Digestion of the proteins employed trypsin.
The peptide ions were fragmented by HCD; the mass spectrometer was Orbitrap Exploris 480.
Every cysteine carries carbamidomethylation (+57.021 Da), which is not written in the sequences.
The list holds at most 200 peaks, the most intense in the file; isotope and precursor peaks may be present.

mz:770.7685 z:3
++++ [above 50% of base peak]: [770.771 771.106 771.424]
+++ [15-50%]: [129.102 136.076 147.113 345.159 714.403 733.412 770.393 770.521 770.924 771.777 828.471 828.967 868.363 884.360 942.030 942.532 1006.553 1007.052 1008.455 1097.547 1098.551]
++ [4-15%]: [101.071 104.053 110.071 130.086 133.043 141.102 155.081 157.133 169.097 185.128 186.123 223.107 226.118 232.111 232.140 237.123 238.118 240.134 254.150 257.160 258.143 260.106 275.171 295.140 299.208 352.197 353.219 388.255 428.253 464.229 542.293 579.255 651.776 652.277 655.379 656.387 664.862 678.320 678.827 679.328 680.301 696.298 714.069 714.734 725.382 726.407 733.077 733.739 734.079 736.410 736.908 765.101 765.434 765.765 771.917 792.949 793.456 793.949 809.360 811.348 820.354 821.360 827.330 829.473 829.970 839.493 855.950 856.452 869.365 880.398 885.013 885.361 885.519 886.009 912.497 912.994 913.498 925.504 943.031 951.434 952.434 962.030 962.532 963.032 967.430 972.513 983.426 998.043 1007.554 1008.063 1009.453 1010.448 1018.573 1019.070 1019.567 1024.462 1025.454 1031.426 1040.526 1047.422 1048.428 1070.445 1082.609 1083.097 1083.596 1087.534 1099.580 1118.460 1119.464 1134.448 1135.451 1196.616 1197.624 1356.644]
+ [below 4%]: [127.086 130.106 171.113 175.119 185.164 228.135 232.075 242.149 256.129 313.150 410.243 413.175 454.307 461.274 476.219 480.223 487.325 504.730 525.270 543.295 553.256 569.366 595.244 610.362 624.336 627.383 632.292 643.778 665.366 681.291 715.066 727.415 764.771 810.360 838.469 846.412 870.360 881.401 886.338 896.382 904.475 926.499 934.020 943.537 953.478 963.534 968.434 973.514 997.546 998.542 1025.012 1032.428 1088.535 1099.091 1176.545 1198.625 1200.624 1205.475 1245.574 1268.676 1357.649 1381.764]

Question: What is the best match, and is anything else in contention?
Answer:
- LGKENIALCGSSNRPIIVLQK | near certain

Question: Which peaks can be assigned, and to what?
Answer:
| m/z | ion |
|---|---|
| 771.106 | p^3 13C |
| 770.771 | p^3 |
| 129.102 | y1-H2O |
| 828.471 | y15^2 |
| 828.967 | y15^2 13C |
| 1007.052 | y18^2 13C |
| 1006.553 | y18^2 |
| 942.532 | y17^2 13C |
| 714.403 | y19^3 13C |
| 942.030 | y17^2 |
| 733.412 | y20^3 13C |
| 345.159 | internal-ALC |
| 147.113 | y1 |
| 765.434 | p-NH3^3 13C |
| 962.532 | b18^2 13C |
| 962.030 | b18^2 |
| 829.473 | y15^2 13C2 |
| 1007.554 | y18^2 13C2 |
| 765.101 | p-NH3^3 |
| 733.077 | y20^3 |
| 714.069 | y19^3 |
| 133.043 | imm(C(cam)) |
| 428.253 | b4 |
| 258.143 | y2-NH3 |
| 912.497 | b17^2 |
| 792.949 | y14^2 |
| 912.994 | b17^2 13C |
| 655.379 | b6 |
| 1019.070 | b19^2 13C |
| 943.031 | y17^2 13C2 |
| 714.734 | y19^3 13C2 |
| 765.765 | p-NH3^3 13C2 |
| 885.013 | y16^2 |
| 388.255 | y3 |
| 275.171 | y2 |
| 793.456 | y14^2 13C |
| 963.032 | b18^2 13C2 |
| 736.410 | y13^2 |
| 1018.573 | b19^2 |
| 726.407 | b7 |
| 130.086 | y1-NH3 |
| 257.160 | y2-H2O |
| 855.950 | b16^2 |
| 656.387 | b6 13C |
| 101.071 | imm(Q) |
| 542.293 | b5 |
| 885.519 | y16^2 13C |
| 1019.567 | b19^2 13C2 |
| 736.908 | y13^2 13C |
| 299.208 | b3 |
| 913.498 | b17^2 13C2 |
| 1008.063 | y18^2 13C3 |
| 141.102 | b3-H2O^2 |
| 839.493 | b8 |
| 998.043 | y18-NH3^2 |
| 1082.609 | b20^2 |
| 856.452 | b16^2 13C |
| 829.970 | y15^2 13C3 |
| 487.325 | y4 |
| 764.771 | p-H2O^3 |
| 963.534 | b18^2 13C3 |
| 525.270 | b5-NH3 |
| 410.243 | b4-H2O |
| 727.415 | b7 13C |
| 171.113 | b2 |
| 943.537 | y17^2 13C3 |
| 998.542 | y18-NH3^2 13C |
| 997.546 | y18-H2O^2 |
| 715.066 | y19^3 13C3 |
| 130.106 | y1-H2O 13C |
| 543.295 | b5 13C |
| 627.383 | a6 |
Further peaks fit a co-eluting peptide: TLHPDNMAAGPASYGM(ox)TDTMGR (3+), giving y1 175.119, y2 232.140, b3 352.197, y4 464.229, y5 579.255, b6 678.320, y6 680.301, b7 809.360, b8 880.398, y8 884.360, b9 951.434, b10 1008.455, y9 1047.422, b12 1176.545